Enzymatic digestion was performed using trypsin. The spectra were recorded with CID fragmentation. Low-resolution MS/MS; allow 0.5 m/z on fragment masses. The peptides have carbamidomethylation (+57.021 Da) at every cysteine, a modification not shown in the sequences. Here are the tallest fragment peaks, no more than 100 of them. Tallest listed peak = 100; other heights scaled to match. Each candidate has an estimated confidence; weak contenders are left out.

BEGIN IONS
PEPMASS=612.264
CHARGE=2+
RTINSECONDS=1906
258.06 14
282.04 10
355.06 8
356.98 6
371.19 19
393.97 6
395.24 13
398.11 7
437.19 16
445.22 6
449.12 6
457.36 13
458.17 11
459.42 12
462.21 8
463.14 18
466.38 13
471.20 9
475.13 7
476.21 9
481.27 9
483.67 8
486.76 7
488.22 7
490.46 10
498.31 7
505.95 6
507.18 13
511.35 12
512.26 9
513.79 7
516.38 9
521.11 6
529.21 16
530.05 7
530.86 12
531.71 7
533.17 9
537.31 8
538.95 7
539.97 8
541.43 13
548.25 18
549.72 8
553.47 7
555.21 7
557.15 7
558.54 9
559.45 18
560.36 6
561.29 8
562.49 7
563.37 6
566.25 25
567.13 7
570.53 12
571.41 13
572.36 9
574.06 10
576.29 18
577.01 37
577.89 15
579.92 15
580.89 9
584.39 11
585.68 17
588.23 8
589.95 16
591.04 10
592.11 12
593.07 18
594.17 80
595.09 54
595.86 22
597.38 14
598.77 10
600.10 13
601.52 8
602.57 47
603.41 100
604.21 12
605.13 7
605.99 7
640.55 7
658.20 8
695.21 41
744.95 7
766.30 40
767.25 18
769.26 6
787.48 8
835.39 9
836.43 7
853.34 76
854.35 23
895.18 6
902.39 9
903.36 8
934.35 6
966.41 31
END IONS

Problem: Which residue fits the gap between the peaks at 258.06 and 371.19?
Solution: The distance between the peaks is 113.13, which fits the residue mass of leucine or isoleucine (L/I), 113.08.

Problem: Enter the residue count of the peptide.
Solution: 11 residues long.

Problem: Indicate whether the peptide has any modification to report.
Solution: Yes. Present: oxidation on M9.

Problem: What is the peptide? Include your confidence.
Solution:
1. AGELSAEEM(ox)DR (0.99)

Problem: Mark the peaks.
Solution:
258.06,b3
371.19,b4
437.19,y3
483.67,y8 2+
529.21,b6
530.05,b6 13C
548.25,y4-H2O or y9 2+
566.25,y4
567.13,y4 13C
577.01,y10 2+
603.41,precursor-H2O 2+
695.21,y5
766.30,y6
767.25,y6 13C
769.26,b8-H2O
787.48,b8
853.34,y7
854.35,y7 13C
934.35,b9
966.41,y8

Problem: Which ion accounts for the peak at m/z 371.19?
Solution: At m/z 371.19 the ion is b4, which denotes the first 4 residues (AGEL), charge 1+.